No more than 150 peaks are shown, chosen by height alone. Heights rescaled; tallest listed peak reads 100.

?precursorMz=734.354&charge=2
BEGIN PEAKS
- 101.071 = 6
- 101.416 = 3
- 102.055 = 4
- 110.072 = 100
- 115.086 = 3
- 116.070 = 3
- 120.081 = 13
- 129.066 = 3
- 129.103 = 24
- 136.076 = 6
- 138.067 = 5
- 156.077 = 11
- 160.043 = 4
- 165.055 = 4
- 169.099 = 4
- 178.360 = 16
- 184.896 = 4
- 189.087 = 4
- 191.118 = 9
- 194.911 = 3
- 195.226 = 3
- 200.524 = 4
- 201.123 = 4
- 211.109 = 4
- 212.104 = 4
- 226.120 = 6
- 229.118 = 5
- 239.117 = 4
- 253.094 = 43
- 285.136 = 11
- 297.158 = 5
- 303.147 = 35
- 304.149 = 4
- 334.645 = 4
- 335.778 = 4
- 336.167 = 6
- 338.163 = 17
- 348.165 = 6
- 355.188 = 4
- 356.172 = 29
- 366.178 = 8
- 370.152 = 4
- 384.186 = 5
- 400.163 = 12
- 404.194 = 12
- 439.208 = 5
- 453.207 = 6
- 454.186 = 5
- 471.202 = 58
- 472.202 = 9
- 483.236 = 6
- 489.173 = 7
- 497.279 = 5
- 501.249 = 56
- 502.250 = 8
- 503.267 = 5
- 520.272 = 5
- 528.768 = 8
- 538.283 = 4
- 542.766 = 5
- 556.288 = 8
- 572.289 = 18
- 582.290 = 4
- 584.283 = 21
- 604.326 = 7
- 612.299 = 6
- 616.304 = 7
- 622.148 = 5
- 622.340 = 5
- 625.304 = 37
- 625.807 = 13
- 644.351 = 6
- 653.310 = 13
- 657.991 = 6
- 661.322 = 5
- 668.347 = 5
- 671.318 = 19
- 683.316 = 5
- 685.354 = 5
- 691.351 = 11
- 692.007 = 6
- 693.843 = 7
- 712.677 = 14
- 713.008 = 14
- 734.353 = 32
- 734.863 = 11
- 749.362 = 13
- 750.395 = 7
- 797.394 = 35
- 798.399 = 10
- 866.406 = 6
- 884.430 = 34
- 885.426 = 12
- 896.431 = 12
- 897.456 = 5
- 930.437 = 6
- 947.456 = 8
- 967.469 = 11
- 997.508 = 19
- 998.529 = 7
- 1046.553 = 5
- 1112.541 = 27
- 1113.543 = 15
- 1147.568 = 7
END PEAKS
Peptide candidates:
  AFHDISPQAPTHF, 99%
PTMs: none
Chemical formula: C68H94N18O19
Monoisotopic mass: 1466.6943 Da
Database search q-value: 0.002
Protein match: Adenosine 5'-monophosphoramidase HINT1 (HINT1, P49773)
Protein's organism: Homo sapiens
Measured neutral mass: 1466.693 Da
Fragment ions: y2 +HF 303.15, y3 +T 404.19, y4 +P 501.25, y5 +A 572.29, y7 +PQ 797.39, y8 +S 884.43, y9 +I 997.51, y10 +D 1112.54, y11 2+ +H 625.30, b3 +AFH 356.17, b4 +D 471.20, b5 +I 584.28, b6 +S 671.32, b6 2+ 336.17, b8 +PQ 896.43, b9 +A 967.47, y2-H2O 285.14, y4-H2O 483.24, y6-NH3 683.32, y11-H2O 2+ 616.30, b3-H2O 338.16, b6-H2O 653.31, b11-H2O 1147.57, a2 191.12, a5 556.29, parent 2+ 734.35, internal-AP 169.10, internal-IS 201.12, internal-PQ 226.12, internal-DI 229.12, internal-TH 239.12, internal-HD 253.09, internal-PQA 297.16, internal-HDI 366.18, internal-FHD 400.16, immonium Q 101.07, immonium H 110.07, immonium F 120.08, y2 isotope 304.15, b4 isotope 472.20, y4 isotope 502.25, y11 2+ isotope 625.81, y7 isotope 798.40, y8 isotope 885.43, y10 isotope 1113.54

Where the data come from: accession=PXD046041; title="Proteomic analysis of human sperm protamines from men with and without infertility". The biological material was derived from Homo sapiens. Recorded for this sample: material: sperm; extract: acid-extracted protamines, gel bands of protamine 1 and 2. Digested with chymotrypsin. The experiment used Orbitrap Fusion Lumos as its mass spectrometer.